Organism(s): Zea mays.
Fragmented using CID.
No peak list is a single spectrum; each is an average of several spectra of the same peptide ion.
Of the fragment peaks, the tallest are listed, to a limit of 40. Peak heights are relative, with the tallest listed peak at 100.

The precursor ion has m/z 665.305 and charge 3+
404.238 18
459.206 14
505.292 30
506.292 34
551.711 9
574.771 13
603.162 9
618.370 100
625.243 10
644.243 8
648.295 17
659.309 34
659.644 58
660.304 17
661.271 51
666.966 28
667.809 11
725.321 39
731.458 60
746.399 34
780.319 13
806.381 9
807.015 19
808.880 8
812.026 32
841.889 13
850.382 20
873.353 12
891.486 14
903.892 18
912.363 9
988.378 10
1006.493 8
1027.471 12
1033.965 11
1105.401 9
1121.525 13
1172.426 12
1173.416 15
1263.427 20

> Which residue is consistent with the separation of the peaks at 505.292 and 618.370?
The gap comes to 113.078. The residue that fits is leucine or isoleucine (L/I), residue mass 113.084.

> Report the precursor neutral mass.
It is 1992.893 Da, since (m/z − 1.00728) × 3 gives that value.

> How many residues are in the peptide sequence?
19 residues long.

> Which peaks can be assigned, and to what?
404.238: y4
505.292: y5
618.370: y6
731.458: y7
891.486: y8
1006.493: y9
1121.525: y10
912.363: y17(2+)
459.206: b5
661.271: b7
873.353: b9
988.378: b10
1263.427: b12
903.892: y17-17(2+)
644.243: b7-17
659.309: parent-18(3+)
659.644: parent-17(3+)
603.162: int PDDDC(+57.02)

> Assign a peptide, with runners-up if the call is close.
1) VASSNSDPDDDC(+57.02)IITVSAK | 99%